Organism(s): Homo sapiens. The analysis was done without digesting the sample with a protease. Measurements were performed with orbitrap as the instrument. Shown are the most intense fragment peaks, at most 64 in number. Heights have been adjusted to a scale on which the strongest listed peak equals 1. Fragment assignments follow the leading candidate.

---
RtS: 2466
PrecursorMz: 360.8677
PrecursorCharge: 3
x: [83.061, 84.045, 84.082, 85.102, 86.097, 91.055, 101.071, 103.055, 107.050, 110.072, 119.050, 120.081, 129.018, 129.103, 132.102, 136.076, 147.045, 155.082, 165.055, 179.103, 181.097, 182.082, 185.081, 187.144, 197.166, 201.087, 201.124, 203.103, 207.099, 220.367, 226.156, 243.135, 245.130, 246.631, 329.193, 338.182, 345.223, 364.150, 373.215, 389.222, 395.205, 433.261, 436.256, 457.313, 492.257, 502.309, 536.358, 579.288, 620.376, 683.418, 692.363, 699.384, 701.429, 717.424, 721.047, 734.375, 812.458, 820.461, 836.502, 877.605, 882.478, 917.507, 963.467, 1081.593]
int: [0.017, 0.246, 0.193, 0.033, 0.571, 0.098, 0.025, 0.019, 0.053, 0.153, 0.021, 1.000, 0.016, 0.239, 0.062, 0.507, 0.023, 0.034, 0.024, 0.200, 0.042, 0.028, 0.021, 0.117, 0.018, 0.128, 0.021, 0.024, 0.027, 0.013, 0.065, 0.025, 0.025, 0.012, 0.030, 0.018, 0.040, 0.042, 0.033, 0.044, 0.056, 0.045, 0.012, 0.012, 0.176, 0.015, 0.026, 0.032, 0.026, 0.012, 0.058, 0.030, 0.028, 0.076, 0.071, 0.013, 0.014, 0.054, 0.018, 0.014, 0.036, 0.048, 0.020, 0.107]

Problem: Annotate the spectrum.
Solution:
m/z 182.08: y1
m/z 338.18: y2
m/z 395.21: y3
m/z 492.26: y4
m/z 246.63: y4²⁺
m/z 579.29: y5
m/z 692.36: y6
m/z 389.22: b3
m/z 502.31: b4
m/z 882.48: b8-NH3
m/z 84.08: Imm-K-NH3
m/z 86.10: Imm-L/I
m/z 136.08: Imm-Y

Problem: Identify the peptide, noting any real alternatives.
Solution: KM[Oxidation]IISPGRY
Confidence: very strong, 99%
Could also be: none

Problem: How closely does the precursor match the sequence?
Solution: Calculation gives m/z 360.8672, hence an error of +1.4 ppm.

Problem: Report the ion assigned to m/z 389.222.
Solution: That peak, m/z 389.222, is b3: the first 3 residues (KMI), charge 1+.